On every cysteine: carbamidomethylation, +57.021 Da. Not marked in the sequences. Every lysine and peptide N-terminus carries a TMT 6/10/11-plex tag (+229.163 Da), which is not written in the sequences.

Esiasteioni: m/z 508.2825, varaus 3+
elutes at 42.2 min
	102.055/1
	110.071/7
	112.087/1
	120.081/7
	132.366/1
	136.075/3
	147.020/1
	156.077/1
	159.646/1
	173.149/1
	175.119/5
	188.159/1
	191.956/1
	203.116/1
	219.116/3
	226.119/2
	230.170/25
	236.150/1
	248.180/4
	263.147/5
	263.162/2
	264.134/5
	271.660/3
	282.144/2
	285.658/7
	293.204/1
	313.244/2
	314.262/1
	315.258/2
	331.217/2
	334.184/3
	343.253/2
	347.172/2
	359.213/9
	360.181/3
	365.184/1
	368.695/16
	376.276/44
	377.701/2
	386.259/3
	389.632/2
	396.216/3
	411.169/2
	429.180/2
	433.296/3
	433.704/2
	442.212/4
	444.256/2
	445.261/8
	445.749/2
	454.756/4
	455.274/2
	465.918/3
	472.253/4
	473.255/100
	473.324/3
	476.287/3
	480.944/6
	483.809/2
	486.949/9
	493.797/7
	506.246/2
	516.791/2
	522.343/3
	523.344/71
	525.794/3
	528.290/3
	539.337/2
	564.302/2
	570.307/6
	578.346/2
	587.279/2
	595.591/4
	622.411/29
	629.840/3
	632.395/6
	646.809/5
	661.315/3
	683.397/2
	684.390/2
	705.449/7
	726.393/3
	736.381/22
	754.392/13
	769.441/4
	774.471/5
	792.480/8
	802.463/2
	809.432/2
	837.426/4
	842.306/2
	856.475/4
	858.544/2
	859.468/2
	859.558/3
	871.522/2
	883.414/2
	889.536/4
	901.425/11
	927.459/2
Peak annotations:
- 102.055: imm(E)
- 120.081: imm(F)
- 230.170: whole tag
- 264.134: PPS-H2O internal
- 282.144: PPS internal
- 331.217: a1
- 359.213: b1
- 376.276: y1
- 429.180: PPSM[Oxidation] internal
- 445.261: a2
- 473.255: b2
- 486.949: precursor-CH4SO+++
- 493.797: y7-CH4SO++
- 516.791: y7-H2O++
- 523.344: y2
- 525.794: y7++
- 570.307: b3
- 622.411: y3
- 705.449: y4-CH4SO
- 726.393: a5
- 736.381: b5-H2O
- 754.392: b5
- 769.441: y4
- 792.480: y5-CH4SO
- 837.426: b6-CH4SO
- 856.475: y5
- 883.414: b6-H2O
- 889.536: y6-CH4SO
- 901.425: b6
Top candidate: ENPPSM[Oxidation]VFK, probability 99%
Calculated monoisotopic mass: 1521.8267 Da; Intensity explained: 67%; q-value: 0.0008; Taxon: Felis catus; Specificity: one end was not made by the enzyme; Residues the ladder does not order: none

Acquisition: Taxonomy: Felis catus. Recorded for this sample: material: kidney medulla. Protease: trypsin. Instrument | Orbitrap Fusion Lumos.